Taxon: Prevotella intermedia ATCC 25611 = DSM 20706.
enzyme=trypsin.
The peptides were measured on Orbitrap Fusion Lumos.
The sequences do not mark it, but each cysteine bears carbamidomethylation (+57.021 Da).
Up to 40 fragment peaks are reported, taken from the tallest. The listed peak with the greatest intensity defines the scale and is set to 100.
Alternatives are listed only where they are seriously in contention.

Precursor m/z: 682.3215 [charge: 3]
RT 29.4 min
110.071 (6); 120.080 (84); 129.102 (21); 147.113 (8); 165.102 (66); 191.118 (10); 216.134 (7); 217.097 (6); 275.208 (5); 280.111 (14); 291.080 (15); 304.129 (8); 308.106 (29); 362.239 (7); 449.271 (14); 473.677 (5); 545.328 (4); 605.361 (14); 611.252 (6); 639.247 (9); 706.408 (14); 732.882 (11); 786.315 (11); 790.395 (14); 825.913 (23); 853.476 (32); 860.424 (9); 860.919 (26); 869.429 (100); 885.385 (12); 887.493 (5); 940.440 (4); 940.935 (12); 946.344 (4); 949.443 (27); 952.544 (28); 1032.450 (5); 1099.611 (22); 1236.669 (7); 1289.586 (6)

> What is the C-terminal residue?
K = lysine.

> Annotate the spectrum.
147.113,y1 +K
275.208,y2 +K
362.239,y3 +S
449.271,y4 +S
605.361,y6 +GV
706.408,y7 +T
853.476,y8 +F
952.544,y9 +V
1099.611,y10 +F
1236.669,y11 +H
732.882,y13++ +NN
790.395,y14++ +D
825.913,y15++ +A
869.429,y16++ +S
949.443,y17++ +C
308.106,b2 +FC
946.344,b8
473.677,b8++
129.102,y1-H2O
216.134,y4-H2O++
860.424,y16-H2O++
860.919,y16-NH3++
940.440,y17-H2O++
280.111,a2
110.071,imm. H
120.080,imm. F

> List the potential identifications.
- FCSADNNHFVFTGVSSKK (confidence 0.99)

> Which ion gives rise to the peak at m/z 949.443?
Peak m/z 949.443 -> y17++: the last 17 residues (CSADNNHFVFTGVSSKK), charge 2+.